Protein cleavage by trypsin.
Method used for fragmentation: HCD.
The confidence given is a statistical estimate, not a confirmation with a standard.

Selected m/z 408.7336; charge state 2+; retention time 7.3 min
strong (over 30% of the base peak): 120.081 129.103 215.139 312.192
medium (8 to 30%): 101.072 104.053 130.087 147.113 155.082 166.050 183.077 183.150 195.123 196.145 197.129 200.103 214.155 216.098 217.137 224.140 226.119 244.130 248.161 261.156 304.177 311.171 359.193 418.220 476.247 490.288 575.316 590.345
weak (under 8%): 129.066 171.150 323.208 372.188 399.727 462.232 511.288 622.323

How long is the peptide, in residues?
Length: 7 residues.

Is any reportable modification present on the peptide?
No, there is none to report.

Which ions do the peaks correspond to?
y1-H2O 129.103; y4 476.247; y1 147.113; y1-NH3 130.087; y2 261.156; b2-H2O 224.140; a1 101.072; a2 214.155; y5 575.316; y2-NH3 244.130; b3-H2O 323.208; y3-NH3 372.188; precursor-H2O++ 399.727

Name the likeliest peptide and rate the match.
1. QLVSQNK (very strong, 99%)

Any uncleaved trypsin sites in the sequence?
No site was missed.

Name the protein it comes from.
E3 UFM1-protein ligase 1 (Ufl1, Q8CCJ3), residues 737 to 743.

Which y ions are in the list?
y1, y2, y4 and y5.

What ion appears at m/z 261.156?
Identity of m/z 261.156: y2 - the last 2 residues (NK), charge 1+.